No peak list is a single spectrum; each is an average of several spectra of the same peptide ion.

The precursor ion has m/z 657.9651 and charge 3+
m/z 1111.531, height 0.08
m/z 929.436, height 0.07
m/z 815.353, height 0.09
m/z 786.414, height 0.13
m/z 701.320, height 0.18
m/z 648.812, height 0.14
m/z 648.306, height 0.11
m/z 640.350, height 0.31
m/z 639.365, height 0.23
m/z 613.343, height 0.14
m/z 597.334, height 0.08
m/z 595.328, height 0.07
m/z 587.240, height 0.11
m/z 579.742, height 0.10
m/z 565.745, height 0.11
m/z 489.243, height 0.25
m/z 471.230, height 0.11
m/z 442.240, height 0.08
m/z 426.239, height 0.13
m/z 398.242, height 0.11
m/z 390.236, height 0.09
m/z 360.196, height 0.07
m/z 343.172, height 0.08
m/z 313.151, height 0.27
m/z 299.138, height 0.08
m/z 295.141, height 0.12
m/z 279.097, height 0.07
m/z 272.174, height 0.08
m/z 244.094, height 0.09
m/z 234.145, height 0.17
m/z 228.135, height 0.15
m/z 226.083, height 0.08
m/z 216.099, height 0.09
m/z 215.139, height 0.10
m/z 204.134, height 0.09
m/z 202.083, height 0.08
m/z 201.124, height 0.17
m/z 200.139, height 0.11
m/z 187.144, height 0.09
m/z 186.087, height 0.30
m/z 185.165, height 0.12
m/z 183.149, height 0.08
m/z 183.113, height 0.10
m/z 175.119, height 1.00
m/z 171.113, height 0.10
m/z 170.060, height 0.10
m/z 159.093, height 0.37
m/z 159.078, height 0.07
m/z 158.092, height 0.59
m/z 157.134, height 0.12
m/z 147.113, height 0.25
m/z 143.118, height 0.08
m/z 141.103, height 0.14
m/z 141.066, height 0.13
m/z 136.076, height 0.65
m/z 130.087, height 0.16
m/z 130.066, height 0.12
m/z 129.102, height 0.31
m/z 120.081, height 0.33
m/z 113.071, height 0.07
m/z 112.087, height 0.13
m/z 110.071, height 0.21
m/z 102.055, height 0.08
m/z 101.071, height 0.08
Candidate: NAIGNYITSGELPDENAR plus a potassium ion in place of a proton (+37.956 Da), site not determined (strong)
Protein match: AMP nucleosidase (amn, P0AE12)
Residues: 30-47
Ion assignments: 175.119 = y1 +R, 360.196 = y3 +NA, 489.243 = y4 +E, 701.320 = y6 +PD, 929.436 = y17++, 186.087 = b2 +NA, 343.172 = y3-NH3, 471.230 = y4-H2O, 587.240 = y5-NH3, 158.092 = a2, 102.055 = immonium E, 112.087 = immonium R-NH3, 136.076 = immonium Y

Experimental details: The sample was prepared from Escherichia coli. The data were collected using HCD fragmentation.